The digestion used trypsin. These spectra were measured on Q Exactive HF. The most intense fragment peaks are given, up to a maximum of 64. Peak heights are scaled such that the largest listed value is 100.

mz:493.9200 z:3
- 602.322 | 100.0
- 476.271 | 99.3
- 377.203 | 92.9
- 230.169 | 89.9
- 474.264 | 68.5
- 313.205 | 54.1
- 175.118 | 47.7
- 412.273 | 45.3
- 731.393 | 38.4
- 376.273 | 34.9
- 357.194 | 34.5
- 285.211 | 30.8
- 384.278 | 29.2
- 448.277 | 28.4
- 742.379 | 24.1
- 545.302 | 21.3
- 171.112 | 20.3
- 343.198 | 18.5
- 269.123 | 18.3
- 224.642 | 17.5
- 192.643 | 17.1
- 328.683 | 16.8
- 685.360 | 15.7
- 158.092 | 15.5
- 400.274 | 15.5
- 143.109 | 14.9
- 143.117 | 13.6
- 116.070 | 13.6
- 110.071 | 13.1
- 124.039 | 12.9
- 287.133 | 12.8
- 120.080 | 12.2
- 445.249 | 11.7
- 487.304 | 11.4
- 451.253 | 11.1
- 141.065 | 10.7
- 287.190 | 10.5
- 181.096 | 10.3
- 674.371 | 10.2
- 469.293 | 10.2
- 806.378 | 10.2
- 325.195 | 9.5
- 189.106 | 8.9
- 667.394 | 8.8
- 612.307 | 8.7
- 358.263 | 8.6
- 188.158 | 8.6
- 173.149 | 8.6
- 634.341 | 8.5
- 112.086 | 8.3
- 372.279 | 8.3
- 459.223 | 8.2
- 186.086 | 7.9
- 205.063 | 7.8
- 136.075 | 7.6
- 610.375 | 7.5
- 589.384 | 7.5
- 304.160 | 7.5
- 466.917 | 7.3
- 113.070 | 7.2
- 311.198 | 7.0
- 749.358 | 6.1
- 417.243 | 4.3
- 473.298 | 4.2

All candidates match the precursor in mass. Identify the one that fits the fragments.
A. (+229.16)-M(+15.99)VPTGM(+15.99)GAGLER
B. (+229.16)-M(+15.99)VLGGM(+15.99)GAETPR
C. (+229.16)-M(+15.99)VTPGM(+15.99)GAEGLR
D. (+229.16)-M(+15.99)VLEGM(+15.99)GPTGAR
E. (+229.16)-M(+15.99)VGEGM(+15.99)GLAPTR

Answer A: (+229.16)-M(+15.99)VPTGM(+15.99)GAGLER.

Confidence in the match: almost certain, 99%
Peak assignments: 112.086 imm R-NH3, 143.117 GL-CO internal, 158.092 y1-NH3, 171.112 GL internal, 175.118 y1, 186.086 GAG internal, 205.063 GM(+15.99) internal, 230.169 whole tag, 287.133 y2-NH3, 304.160 y2, 377.203 b1, 412.273 b2-CH4SO, 417.243 y3, 448.277 a2, 474.264 y4, 476.271 b2, 545.302 y5, 602.322 y6, 610.375 b4-CH4SO, 667.394 b5-CH4SO, 674.371 b4, 685.360 y7-CH4SO, 731.393 b5, 742.379 y8-CH4SO, 749.358 y7, 806.378 y8